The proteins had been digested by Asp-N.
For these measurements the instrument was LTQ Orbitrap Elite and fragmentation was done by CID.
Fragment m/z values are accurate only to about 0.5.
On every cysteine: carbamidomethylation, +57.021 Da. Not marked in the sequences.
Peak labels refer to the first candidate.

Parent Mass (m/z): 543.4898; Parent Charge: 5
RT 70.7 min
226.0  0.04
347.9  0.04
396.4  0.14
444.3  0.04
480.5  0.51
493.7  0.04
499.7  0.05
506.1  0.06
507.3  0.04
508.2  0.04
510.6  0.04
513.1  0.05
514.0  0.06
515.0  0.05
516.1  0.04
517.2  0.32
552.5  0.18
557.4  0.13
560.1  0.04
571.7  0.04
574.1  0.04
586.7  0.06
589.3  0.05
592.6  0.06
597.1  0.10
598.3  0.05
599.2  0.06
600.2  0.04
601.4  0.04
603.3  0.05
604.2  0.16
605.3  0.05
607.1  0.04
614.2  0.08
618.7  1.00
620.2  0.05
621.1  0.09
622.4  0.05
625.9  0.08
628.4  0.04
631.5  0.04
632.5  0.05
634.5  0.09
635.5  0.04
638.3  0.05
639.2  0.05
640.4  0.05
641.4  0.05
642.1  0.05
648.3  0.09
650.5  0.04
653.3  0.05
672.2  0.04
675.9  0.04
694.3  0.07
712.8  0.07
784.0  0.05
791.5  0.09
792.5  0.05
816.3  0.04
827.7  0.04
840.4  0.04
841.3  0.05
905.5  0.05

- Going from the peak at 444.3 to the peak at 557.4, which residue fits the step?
  The interval measures 113.1 and matches leucine or isoleucine (L/I), residue mass 113.1.

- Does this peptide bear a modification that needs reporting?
  Negative.

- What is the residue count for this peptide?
  It contains 23 residues.

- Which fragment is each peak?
  444.3: y4 | 557.4: y5 | 694.3: y6 | 791.5: y7 | 396.4: y7^2+ | 552.5: y14^3+ | 634.5: y16^3+ | 604.2: b15^3+ | 480.5: y12^3+ or b12^3+ | 792.5: y7 iso1

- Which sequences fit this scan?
  DKSNRVIMDSEYRTNIPHIRVIG - 0.99

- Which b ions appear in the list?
  b15.

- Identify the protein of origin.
  Dihydrolipoyl dehydrogenase, mitochondrial (dld1, O00087), residues 334 to 356.